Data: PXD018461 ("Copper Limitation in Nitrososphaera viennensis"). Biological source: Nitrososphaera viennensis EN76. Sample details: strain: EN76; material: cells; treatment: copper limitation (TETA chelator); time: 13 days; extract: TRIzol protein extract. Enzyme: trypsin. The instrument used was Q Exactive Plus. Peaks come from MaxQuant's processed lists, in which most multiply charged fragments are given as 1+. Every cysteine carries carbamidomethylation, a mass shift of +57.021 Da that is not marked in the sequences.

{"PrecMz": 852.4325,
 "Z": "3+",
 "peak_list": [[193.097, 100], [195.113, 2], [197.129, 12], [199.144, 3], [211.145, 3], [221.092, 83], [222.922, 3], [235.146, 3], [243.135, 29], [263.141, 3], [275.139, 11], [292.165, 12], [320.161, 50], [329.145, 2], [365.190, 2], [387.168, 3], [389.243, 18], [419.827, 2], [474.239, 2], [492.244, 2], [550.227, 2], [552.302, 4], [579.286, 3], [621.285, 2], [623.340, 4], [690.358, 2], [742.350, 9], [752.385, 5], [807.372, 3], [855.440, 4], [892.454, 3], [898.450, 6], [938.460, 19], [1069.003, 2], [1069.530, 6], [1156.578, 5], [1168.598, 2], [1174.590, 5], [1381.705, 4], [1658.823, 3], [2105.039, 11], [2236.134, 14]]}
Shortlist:
#1 GYVVDNLHYISDKIWEAYKEI, 90%
Modified residues: none; Precursor mass error: +0.5 ppm; Residues the ladder does not order: G1-Y2, V4-H8, Y9-I10, S11-I14, K19-I21
Annotation:
193.097,a2
221.092,b2
320.161,b3
243.135,y2-18
938.460,y7
389.243,y3
2236.134,y18
292.165,a3
898.450,b8
1174.590,b10
1156.578,b10-18
752.385,y6
552.302,y4
623.340,y5
1381.705,y11
579.286,b10-17^2+
387.168,internal WEA
235.146,internal YV-28
199.144,internal VV
263.141,internal YV
329.145,internal VDN
492.244,internal EAYK
550.227,internal WEAY